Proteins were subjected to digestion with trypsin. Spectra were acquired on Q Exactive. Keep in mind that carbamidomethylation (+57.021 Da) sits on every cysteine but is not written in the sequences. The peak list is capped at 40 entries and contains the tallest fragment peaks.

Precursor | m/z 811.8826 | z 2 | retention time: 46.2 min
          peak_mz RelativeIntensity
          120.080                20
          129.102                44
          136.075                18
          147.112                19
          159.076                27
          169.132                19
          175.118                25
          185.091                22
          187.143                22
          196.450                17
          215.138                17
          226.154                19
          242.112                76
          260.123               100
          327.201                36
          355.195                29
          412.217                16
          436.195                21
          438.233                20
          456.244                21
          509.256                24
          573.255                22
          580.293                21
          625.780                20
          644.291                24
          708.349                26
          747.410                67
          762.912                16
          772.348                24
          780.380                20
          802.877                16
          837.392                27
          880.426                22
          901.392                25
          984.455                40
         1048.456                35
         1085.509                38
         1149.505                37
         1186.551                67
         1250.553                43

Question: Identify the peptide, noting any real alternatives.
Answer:
  TGTITTFEQAHNM[Oxidation]R [secure, 99%]

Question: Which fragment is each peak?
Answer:
immonium F	120.080
b2	159.076
y1	175.118
internal TI-CO	187.143
internal TI	215.138
b3-H2O	242.112
b3	260.123
b4-H2O	355.195
y3	436.195
b5-H2O	456.244
y4-CH4SO	509.256
y4	573.255
y5-CH4SO	580.293
y10²⁺	625.780
y5	644.291
y6-CH4SO	708.349
y6	772.348
p-H2O²⁺	802.877
y7-CH4SO	837.392
y7	901.392
y8-CH4SO	984.455
y8	1048.456
y9-CH4SO	1085.509
y9	1149.505
y10-CH4SO	1186.551
y10	1250.553

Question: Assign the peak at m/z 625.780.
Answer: The annotation at m/z 625.780 is y10²⁺, which stands for the last 10 residues (TTFEQAHNMR), charge 2+.

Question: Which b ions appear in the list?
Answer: b2 and b3.

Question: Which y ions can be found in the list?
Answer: y1, y3, y4, y5, y6, y7, y8, y9 and y10.

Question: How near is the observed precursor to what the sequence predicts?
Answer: Referenced to the computed m/z of 811.8832, the error is -0.7 ppm.